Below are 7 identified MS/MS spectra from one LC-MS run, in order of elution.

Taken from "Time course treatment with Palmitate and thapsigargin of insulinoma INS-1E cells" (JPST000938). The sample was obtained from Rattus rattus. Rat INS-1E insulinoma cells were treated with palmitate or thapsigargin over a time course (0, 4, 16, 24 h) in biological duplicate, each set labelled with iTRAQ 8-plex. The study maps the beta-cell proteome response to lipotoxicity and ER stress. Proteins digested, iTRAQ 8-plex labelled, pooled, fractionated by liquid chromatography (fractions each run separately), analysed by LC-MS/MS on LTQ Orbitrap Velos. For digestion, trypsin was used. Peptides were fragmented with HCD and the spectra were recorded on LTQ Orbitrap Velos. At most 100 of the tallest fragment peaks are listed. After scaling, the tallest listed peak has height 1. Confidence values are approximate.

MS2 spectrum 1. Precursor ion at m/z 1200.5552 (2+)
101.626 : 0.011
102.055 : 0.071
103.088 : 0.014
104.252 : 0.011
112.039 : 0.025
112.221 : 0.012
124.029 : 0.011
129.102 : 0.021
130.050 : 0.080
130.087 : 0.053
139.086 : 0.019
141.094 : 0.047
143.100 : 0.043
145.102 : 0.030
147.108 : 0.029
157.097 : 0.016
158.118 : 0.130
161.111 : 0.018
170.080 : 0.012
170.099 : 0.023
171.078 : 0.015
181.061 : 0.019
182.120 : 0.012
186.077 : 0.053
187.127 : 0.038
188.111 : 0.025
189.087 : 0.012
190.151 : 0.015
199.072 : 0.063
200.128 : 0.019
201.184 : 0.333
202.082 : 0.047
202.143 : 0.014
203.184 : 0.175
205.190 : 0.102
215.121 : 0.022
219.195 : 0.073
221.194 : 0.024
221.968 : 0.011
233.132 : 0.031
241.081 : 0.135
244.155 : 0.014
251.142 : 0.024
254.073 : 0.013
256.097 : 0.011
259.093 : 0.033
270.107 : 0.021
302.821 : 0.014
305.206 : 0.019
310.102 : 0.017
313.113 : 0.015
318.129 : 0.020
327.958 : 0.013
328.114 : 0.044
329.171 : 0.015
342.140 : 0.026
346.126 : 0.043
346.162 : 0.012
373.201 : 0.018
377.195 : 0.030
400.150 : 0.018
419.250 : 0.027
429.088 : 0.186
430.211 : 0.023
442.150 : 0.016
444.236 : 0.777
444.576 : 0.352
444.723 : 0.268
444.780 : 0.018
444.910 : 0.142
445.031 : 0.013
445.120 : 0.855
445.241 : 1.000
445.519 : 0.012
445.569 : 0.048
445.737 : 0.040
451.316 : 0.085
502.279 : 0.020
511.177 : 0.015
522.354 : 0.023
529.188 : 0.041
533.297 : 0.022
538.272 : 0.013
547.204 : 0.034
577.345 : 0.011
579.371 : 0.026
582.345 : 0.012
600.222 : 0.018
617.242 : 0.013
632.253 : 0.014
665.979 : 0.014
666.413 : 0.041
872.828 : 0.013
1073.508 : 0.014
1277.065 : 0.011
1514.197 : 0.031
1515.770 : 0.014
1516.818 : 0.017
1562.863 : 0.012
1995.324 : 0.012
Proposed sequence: (ac)-SESNSAEGSDRSEEQVSGAK(itraq8)
Probability: 90%
Runners-up: none
Interpreted peaks: 102.055 (a1) | 130.050 (b1) | 241.081 (b2-18) | 259.093 (b2) | 318.129 (a3) | 328.114 (b3-18) | 346.126 (b3) | 442.150 (b4-18) | 451.316 (y1) | 522.354 (y2) | 529.188 (b5-18) | 547.204 (b5) | 579.371 (y3) | 600.222 (b6-18) | 666.413 (y4)

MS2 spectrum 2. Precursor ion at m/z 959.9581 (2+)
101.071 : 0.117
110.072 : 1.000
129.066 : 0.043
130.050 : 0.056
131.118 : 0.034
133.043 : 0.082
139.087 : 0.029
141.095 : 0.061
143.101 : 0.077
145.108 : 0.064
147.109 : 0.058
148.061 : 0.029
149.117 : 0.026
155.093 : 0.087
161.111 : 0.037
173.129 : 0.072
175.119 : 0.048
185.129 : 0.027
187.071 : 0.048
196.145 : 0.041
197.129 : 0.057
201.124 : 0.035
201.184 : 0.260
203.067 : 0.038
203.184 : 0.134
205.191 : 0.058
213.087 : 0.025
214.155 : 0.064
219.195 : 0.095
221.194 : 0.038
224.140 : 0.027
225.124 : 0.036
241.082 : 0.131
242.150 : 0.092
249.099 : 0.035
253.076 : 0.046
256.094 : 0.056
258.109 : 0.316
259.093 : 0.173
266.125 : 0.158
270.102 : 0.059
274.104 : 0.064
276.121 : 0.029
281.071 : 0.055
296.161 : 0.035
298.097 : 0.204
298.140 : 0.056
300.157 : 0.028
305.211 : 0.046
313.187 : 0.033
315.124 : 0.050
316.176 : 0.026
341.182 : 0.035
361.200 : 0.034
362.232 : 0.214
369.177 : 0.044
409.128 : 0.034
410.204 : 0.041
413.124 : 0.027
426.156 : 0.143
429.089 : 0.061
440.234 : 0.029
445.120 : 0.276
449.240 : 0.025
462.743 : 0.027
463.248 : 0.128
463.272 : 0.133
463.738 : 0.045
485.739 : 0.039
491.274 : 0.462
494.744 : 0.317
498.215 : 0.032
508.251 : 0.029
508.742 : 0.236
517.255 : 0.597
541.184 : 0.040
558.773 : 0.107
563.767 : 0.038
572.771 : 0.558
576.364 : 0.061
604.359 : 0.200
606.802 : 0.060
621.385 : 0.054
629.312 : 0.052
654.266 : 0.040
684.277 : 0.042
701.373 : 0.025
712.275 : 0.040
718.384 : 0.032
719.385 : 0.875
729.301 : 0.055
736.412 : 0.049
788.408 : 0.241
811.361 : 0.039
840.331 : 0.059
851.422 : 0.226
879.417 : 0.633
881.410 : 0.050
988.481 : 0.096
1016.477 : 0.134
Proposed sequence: (itraq8)-GELDC(cam)HQLADSLQE
Probability: 99%
Runners-up: none
Interpreted peaks: 101.071 (immonium Q) | 110.072 (immonium H) | 130.050 (y1-18) | 133.043 (immonium C(cam)) | 148.061 (y1) | 173.129 (int SL-28) | 185.129 (int LA) | 187.071 (int AD) | 201.124 (int SL) | 203.067 (int DS) | 214.155 (int QL-28) | 242.150 (int QL) | 256.094 (int ADS-18) | 258.109 (y2-18) | 259.093 (y2-17) | 266.125 (int HQ) | 270.102 (int C(cam)H-28) | 274.104 (int ADS) | 276.121 (y2) | 298.097 (int C(cam)H) | 300.157 (int LAD) | 305.211 (intact tag) | 313.187 (int QLA) | 362.232 (b1) | 413.124 (int DC(cam)H) | 426.156 (int C(cam)HQ) | 491.274 (b2) | 541.184 (int DC(cam)HQ) | 563.767 (b7-18^2) | 572.771 (b7^2) | 576.364 (a3) | 604.359 (b3) | 629.312 (b8^2) | 701.373 (b4-18) | 719.385 (b4) | 851.422 (a5) | 879.417 (b5) | 988.481 (a6) | 1016.477 (b6)

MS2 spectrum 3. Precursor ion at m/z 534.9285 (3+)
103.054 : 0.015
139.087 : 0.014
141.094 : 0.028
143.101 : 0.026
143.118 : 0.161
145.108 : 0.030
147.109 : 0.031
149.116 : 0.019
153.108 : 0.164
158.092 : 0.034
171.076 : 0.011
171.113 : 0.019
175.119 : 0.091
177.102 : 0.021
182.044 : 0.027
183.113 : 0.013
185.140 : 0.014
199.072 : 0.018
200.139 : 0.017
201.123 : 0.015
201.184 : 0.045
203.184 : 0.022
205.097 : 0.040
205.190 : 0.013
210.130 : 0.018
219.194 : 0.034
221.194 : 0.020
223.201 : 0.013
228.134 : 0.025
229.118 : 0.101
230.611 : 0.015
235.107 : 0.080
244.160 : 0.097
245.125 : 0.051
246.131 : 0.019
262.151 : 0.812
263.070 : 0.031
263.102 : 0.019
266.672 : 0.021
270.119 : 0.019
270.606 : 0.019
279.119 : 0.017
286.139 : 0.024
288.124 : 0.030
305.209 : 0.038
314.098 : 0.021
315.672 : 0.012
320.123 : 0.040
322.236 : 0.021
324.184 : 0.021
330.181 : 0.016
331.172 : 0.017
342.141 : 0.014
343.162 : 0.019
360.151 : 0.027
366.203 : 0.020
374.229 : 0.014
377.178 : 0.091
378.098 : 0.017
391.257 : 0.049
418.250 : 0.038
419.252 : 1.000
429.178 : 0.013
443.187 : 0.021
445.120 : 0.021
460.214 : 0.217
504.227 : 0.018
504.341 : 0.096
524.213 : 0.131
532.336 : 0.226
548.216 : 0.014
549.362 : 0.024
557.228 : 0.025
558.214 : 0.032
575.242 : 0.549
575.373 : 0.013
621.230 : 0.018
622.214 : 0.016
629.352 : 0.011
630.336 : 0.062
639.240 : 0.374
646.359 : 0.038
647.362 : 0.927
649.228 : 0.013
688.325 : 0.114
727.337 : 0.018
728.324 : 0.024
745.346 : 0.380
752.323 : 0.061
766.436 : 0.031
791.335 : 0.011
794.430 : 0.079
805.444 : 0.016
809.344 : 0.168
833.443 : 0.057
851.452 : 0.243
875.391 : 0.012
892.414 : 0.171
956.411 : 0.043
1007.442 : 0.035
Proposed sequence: (itraq8)-NLDFGIDM(ox)DSR
Probability: 99%
Runners-up: none
Interpreted peaks: 143.118 (int GI-28) | 158.092 (y1-17) | 171.113 (int GI) | 175.119 (y1) | 177.102 (int FG-28) | 201.123 (int LD-28) | 205.097 (int FG) | 229.118 (int LD) | 235.107 (int DF-28) | 245.125 (y2-17) | 246.131 (y2-17+i) | 262.151 (y2) | 263.070 (int DM(ox)) | 263.102 (int DF) | 286.139 (int GID) | 288.124 (y5-64^2) | 305.209 (intact tag) | 320.123 (y5^2) | 360.151 (y3-17) | 377.178 (y3) | 378.098 (int DM(ox)D) | 391.257 (a1) | 419.252 (b1) | 460.214 (y4-64) | 504.341 (a2) | 524.213 (y4) | 532.336 (b2) | 575.242 (y5-64) | 621.230 (y5-18) | 622.214 (y5-17) | 629.352 (b3-18) | 630.336 (b3-17) | 639.240 (y5) | 647.362 (b3) | 688.325 (y6-64) | 745.346 (y7-64) | 752.323 (y6) | 766.436 (a4) | 791.335 (y7-18) | 794.430 (b4) | 809.344 (y7) | 833.443 (b5-18) | 851.452 (b5) | 892.414 (y8-64) | 956.411 (y8) | 1007.442 (y9-64)

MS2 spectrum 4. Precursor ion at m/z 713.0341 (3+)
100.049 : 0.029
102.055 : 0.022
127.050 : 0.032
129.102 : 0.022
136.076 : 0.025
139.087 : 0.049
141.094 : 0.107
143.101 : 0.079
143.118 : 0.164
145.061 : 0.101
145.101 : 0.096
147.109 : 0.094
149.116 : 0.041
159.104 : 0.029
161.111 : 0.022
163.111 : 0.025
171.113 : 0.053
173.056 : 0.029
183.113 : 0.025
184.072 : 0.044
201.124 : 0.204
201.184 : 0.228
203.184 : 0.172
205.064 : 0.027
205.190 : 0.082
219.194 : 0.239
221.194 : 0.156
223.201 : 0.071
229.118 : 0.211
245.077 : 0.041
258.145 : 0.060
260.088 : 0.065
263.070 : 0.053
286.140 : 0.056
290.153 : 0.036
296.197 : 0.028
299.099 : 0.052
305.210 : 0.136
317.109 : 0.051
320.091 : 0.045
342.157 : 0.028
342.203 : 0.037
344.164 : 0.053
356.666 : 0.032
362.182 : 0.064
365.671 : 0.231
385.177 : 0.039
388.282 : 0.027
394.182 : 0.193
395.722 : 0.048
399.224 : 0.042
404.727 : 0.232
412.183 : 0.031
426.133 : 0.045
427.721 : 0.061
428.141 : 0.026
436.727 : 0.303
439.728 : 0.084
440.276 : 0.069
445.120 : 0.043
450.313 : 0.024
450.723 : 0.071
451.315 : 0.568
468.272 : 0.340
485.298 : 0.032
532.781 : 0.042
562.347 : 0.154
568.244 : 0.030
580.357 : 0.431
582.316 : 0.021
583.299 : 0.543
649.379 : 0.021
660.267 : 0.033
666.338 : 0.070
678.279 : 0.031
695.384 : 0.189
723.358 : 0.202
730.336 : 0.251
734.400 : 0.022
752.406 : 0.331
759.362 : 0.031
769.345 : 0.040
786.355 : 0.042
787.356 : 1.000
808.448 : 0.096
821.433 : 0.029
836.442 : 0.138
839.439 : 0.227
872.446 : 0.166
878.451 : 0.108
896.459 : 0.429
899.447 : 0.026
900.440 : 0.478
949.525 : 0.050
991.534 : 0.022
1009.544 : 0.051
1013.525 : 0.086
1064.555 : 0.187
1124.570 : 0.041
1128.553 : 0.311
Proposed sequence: (itraq8)-YDM(ox)GILDLGSGDEK(itraq8)
Probability: 99%
Runners-up: none
Interpreted peaks: 102.055 (immonium E) | 127.050 (int GS-18) | 136.076 (immonium Y) | 143.118 (int GI-28) | 145.061 (int GS) | 171.113 (int GI) | 173.056 (int GD) | 201.124 (int LD-28) | 205.064 (int M(ox)G) | 229.118 (int LD) | 245.077 (int DE) | 258.145 (int LGS) | 260.088 (int SGD) | 263.070 (int DM(ox)) | 286.140 (int DLG) | 305.210 (intact tag) | 317.109 (int GSGD) | 320.091 (int DM(ox)G) | 342.203 (int ILD) | 399.224 (int GILD) | 439.728 (y6-18^2) | 440.276 (a1) | 451.315 (y1) | 468.272 (b1) | 562.347 (y2-18) | 580.357 (y2) | 583.299 (b2) | 666.338 (b3-64) | 695.384 (y3) | 723.358 (b4-64) | 730.336 (b3) | 734.400 (y4-18) | 752.406 (y4) | 759.362 (a4) | 769.345 (b4-18) | 787.356 (b4) | 821.433 (y5-18) | 836.442 (b5-64) | 839.439 (y5) | 872.446 (a5) | 878.451 (y6-18) | 896.459 (y6) | 900.440 (b5) | 949.525 (b6-64) | 991.534 (y7-18) | 1009.544 (y7) | 1013.525 (b6) | 1064.555 (b7-64) | 1124.570 (y8) | 1128.553 (b7)

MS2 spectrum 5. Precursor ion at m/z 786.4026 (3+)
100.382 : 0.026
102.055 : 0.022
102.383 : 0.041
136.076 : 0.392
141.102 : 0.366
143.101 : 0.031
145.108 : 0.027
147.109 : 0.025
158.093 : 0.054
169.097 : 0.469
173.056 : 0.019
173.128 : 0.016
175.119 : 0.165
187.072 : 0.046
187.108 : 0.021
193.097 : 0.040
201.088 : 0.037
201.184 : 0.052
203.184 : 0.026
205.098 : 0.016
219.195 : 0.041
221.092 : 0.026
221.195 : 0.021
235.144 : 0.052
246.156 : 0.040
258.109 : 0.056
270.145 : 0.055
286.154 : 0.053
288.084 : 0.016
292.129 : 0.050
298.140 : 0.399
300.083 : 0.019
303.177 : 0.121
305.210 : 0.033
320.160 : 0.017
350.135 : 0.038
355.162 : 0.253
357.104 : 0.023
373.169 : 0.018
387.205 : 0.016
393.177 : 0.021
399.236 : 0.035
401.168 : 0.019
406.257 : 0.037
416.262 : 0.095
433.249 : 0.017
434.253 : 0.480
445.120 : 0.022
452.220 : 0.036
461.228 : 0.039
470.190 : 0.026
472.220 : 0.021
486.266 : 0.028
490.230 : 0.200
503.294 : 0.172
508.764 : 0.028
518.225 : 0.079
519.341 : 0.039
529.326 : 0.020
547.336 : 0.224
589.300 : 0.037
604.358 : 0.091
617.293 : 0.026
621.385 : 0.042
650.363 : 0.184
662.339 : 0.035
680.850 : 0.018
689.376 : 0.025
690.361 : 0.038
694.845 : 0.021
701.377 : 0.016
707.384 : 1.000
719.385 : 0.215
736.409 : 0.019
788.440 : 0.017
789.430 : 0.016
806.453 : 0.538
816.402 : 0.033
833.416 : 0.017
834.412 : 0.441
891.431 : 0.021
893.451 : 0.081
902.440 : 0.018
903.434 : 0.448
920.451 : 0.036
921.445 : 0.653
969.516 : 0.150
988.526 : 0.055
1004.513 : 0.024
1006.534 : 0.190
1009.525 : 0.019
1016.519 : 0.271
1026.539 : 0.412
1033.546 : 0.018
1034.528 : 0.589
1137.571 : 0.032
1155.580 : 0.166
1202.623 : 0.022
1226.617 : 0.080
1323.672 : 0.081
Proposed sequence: (itraq8)-ELGDDSLPAEGYVGFSLGAR
Probability: 99%
Runners-up: none
Interpreted peaks: 102.055 (immonium E) | 136.076 (immonium Y) | 141.102 (int PA-28) | 158.093 (y1-17) | 169.097 (int PA) | 173.056 (int GD) | 175.119 (y1) | 187.072 (int EG) | 193.097 (int GY-28) | 201.088 (int AE) | 205.098 (int GF) | 221.092 (int GY) | 246.156 (y2) | 258.109 (int AEG) | 286.154 (y3-17) | 288.084 (int GDD) | 292.129 (int GFS) | 298.140 (int PAE) | 303.177 (y3) | 305.210 (intact tag) | 320.160 (int GYV) | 350.135 (int EGY) | 355.162 (int PAEG) | 399.236 (y4-17) | 401.168 (int LGDD) | 406.257 (a1) | 416.262 (y4) | 434.253 (b1) | 486.266 (y5-17) | 503.294 (y5) | 518.225 (int PAEGY) | 519.341 (a2) | 529.326 (b2-18) | 547.336 (b2) | 604.358 (b3) | 617.293 (int PAEGYV) | 650.363 (y6) | 662.339 (y13^2) | 689.376 (y7-18) | 690.361 (y7-17) | 701.377 (b4-18) | 707.384 (y7) | 719.385 (b4) | 788.440 (y8-18) | 789.430 (y8-17) | 806.453 (y8) | 816.402 (b5-18) | 834.412 (b5) | 893.451 (a6) | 903.434 (b6-18) | 921.445 (b6) | 969.516 (y9) | 1006.534 (a7) | 1016.519 (b7-18) | 1026.539 (y10) | 1034.528 (b7) | 1137.571 (y11-18) | 1155.580 (y11) | 1202.623 (b9) | 1226.617 (y12) | 1323.672 (y13)

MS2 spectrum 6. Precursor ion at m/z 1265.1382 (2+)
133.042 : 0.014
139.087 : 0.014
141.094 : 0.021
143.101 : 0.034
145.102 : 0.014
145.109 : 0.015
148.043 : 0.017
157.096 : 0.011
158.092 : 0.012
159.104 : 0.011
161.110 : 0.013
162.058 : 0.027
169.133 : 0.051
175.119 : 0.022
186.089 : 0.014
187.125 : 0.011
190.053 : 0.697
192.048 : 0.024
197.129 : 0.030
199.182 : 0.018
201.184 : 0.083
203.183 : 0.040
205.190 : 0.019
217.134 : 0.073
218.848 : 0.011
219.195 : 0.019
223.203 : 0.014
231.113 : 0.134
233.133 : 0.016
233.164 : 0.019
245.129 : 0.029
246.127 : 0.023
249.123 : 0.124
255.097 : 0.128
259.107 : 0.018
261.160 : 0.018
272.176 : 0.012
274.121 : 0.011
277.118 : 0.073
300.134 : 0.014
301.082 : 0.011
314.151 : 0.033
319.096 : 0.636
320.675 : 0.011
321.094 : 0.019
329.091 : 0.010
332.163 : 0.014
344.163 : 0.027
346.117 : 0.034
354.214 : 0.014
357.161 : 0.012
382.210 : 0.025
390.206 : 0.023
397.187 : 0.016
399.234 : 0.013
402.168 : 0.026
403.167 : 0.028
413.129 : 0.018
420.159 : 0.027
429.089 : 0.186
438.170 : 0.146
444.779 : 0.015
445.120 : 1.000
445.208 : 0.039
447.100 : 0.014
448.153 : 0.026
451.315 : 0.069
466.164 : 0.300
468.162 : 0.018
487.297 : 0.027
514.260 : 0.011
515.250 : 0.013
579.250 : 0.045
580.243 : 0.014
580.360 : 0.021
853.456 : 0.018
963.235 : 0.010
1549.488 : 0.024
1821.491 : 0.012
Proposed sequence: (ac)-M(ox)EFLLGNPFSTPVGQC(cam)LEK(itraq8)
Probability: 90%
Runners-up: none
Interpreted peaks: 133.042 (immonium C(cam)) | 157.096 (int VG) | 158.092 (int GQ-28) | 162.058 (a1) | 169.133 (int PV-28) | 186.089 (int GQ) | 190.053 (b1) | 197.129 (int PV) | 217.134 (int PF-28) | 233.164 (int FL-28) | 245.129 (int PF) | 246.127 (int C(cam)L-28) | 249.123 (int EF-28) | 255.097 (b2-64) | 259.107 (int EF-18) | 261.160 (int FL) | 274.121 (int C(cam)L) | 277.118 (int EF) | 301.082 (b2-18) | 314.151 (int PFS-18) | 319.096 (b2) | 332.163 (int PFS) | 346.117 (int GQC(cam)) | 382.210 (int LGNP) | 390.206 (int EFL) | 402.168 (b3-64) | 403.167 (int C(cam)LE) | 438.170 (a3) | 448.153 (b3-18) | 451.315 (y1) | 466.164 (b3) | 515.250 (b4-64) | 579.250 (b4) | 580.360 (y2)

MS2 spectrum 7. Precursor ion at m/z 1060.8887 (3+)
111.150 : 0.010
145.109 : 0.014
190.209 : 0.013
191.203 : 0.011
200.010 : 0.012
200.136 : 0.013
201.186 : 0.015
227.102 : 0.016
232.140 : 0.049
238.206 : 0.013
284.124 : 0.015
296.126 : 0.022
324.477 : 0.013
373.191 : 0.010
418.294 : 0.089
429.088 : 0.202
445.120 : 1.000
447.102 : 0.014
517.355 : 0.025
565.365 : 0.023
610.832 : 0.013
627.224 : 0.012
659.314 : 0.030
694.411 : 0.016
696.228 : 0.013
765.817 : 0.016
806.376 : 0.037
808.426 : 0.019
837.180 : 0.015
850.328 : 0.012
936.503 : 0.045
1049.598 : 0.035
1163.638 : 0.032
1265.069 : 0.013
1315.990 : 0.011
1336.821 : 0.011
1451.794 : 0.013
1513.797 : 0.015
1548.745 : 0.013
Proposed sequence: (itraq8)-LFENQLNGPESIVNIGDVLFTGTADGR
Probability: 90%
Runners-up: none
Interpreted peaks: 232.140 (y2) | 418.294 (b1) | 565.365 (b2) | 659.314 (y7-18) | 694.411 (b3) | 806.376 (y8-18) | 936.503 (b5) | 1049.598 (b6) | 1163.638 (b7)